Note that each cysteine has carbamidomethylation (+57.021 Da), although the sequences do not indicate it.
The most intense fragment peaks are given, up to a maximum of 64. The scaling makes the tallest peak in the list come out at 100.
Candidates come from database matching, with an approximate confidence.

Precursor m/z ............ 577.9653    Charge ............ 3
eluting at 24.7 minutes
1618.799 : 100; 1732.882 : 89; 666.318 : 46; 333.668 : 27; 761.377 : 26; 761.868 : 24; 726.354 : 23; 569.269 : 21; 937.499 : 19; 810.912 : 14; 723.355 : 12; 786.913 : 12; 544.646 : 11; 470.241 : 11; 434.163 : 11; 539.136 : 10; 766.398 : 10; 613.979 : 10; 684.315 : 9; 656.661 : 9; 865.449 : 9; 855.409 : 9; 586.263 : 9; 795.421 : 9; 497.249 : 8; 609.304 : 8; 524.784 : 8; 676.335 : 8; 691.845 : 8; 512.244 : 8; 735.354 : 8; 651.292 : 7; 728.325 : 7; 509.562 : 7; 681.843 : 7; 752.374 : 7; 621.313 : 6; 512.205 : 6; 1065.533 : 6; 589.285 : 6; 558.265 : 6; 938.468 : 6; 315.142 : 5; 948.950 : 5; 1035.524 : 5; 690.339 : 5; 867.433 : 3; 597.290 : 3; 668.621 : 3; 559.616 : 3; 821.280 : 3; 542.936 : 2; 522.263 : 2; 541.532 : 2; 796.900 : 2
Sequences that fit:
#1 LPAAWQEAAKPGSSYR - confident
PTMs: none
Molecular formula: C78H118N22O23
Monoisotopic mass: 1730.8740 Da
Mass error: +0.0 ppm
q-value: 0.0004
Source protein: EF-hand domain-containing protein (CHLRE_03g184250v5, A8IRG0)
Protein's organism: Chlamydomonas reinhardtii
Neutral mass: 1730.874 Da
Order taken from the database: E7-A8, S13-R16
Ions assigned: 333.668: y6 2+ | 512.244: y4 | 524.784: b10-H2O 2+ | 569.269: y5 | 597.290: y11 2+ | 666.318: y6 | 690.339: y12 2+ | 752.374: y14-H2O 2+ | 761.377: y14 2+ | 865.449: y8 | 867.433: b8 | 938.468: b9 | 1065.533: y10 | 1618.799: y15

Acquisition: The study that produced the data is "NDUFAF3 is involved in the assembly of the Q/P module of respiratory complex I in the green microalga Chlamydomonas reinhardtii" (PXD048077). The sample was prepared from Chlamydomonas reinhardtii. Sample conditions: material: purified mitochondria; extract: immunoprecipitation eluate. Digestion enzyme: trypsin. Which instrument? Q Exactive.